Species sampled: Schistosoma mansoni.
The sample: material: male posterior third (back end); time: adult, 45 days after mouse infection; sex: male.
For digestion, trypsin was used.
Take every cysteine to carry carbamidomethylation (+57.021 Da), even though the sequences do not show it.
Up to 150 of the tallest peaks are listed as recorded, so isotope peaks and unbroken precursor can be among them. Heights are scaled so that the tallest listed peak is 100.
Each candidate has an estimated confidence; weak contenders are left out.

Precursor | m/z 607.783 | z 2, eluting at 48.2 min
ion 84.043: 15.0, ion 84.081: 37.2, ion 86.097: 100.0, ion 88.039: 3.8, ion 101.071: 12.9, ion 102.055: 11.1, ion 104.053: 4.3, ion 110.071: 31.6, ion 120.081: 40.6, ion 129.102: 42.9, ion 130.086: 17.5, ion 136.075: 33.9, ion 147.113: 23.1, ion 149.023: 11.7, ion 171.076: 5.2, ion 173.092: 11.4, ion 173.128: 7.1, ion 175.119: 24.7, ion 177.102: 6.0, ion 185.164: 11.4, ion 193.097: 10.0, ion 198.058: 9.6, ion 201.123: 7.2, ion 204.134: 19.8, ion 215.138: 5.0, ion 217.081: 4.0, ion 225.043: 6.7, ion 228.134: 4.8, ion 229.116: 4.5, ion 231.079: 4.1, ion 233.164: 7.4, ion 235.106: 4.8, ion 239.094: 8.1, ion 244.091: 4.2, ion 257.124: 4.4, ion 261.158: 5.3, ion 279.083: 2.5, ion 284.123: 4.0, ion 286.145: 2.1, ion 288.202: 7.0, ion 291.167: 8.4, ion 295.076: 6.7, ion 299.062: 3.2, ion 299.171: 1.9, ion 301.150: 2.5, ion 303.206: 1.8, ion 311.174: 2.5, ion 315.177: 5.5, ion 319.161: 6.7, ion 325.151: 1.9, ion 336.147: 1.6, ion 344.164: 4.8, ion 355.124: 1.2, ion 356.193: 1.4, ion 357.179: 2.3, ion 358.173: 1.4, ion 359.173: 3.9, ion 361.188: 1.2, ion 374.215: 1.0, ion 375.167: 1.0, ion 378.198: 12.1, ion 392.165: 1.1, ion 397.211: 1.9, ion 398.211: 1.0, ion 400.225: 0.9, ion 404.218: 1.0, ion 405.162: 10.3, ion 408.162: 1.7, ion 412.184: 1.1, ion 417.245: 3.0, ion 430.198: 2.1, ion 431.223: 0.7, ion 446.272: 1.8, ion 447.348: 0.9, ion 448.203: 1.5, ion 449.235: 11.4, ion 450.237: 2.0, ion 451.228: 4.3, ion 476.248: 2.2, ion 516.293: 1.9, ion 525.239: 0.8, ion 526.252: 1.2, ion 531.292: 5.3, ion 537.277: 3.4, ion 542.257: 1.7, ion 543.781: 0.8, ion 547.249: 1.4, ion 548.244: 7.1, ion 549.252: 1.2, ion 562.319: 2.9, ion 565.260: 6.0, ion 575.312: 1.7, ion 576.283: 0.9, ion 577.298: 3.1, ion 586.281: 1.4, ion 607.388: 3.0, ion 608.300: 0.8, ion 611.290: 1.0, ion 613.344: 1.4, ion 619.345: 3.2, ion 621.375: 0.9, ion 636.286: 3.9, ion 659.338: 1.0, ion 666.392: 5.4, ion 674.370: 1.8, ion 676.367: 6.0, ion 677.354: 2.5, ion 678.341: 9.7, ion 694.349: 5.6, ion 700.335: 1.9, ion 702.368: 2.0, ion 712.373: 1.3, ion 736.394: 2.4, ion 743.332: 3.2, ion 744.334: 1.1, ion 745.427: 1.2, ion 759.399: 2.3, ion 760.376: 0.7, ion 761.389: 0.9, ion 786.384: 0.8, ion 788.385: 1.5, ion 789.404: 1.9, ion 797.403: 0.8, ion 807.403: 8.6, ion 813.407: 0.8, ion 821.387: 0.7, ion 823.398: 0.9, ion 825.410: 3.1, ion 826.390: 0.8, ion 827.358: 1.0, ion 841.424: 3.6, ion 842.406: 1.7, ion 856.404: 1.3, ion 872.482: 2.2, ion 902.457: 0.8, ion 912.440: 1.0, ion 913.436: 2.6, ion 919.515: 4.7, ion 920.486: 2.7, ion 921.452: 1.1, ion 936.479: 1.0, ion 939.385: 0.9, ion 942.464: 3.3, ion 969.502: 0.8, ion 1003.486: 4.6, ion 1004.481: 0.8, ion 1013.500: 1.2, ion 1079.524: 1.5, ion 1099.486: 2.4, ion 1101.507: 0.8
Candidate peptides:
  M[Oxidation]M[Oxidation]LMNIASSGK	almost certain, 99%
Theoretical neutral mass: 1213.5505 Da | Cleavages seen: 9 of 10 | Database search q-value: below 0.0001 | From protein: Alpha-1,4 glucan phosphorylase (A0A3Q0KNL7) | Protein's organism: Schistosoma mansoni | Neutral mass: 1213.551 Da | Residues the ladder does not order: none
Assignments: Imm-K-17 (84.081), Imm-L/I (86.097), Imm-M (104.053), y1-18 (129.102), y1-17 (130.086), y1 (147.113), y2 (204.134), b2-64 (231.079), y3 (291.167), b2 (295.076), NIA internal (299.171), b3-64 (344.164), LMN internal (359.173), y4 (378.198), M[Oxidation]LM internal (392.165), b3 (408.162), y5-18 (431.223), y5 (449.235), y5 isotope (450.237), y6 (562.319), y7-17 (659.338), y7 (676.367), y8 (807.403), y9 (920.486)